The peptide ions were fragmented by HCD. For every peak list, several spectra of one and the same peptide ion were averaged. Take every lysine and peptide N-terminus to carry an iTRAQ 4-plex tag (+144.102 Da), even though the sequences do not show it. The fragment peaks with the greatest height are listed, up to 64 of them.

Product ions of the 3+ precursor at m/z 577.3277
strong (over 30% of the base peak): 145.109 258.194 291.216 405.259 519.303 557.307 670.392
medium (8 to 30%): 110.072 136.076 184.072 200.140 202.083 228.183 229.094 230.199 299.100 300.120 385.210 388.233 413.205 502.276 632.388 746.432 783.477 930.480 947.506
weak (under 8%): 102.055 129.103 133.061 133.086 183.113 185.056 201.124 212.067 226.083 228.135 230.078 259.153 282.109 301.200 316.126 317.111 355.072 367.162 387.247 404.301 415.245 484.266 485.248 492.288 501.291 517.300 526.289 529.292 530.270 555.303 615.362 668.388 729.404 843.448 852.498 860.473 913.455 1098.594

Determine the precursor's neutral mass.
With 1.00728 as the proton mass, (m/z − 1.00728) × 3 = 1728.961 Da.

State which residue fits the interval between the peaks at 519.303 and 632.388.
Between the peaks lies a gap of 113.085, matching leucine or isoleucine (L/I), for which the residue mass is 113.084.

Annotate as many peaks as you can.
y1 at 291.22, y2 at 405.26, y3 at 519.30, y4 at 632.39, y5 at 746.43, y6 at 860.47, y7 at 947.51, b1 at 258.19, b4 at 557.31, b5 at 670.39, b6 at 783.48, b9 at 1098.59, y2-H2O at 387.25, y2-NH3 at 388.23, y3-H2O at 501.29, y3-NH3 at 502.28, y4-NH3 at 615.36, y5-NH3 at 729.40, y6-NH3 at 843.45, y7-NH3 at 930.48, b7-H2O at 852.50, a1 at 230.20, int IS-H2O at 183.11, int SN-H2O at 184.07, int NI-CO at 200.14, int IS at 201.12, int SN at 202.08, int NI at 228.14, int NN at 229.09, int PSD-H2O at 282.11, int PSD at 300.12, int SNN at 316.13, int PSDI at 413.21, int PSDII at 526.29, intact tag at 145.11

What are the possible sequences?
IPSDIISNNINNK
Certainty: 99%

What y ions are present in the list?
y1, y2, y3, y4, y5, y6 and y7.

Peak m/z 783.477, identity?
What appears at m/z 783.477 is b6, namely the first 6 residues (IPSDII), charge 1+.

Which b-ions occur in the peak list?
b1, b4, b5, b6 and b9.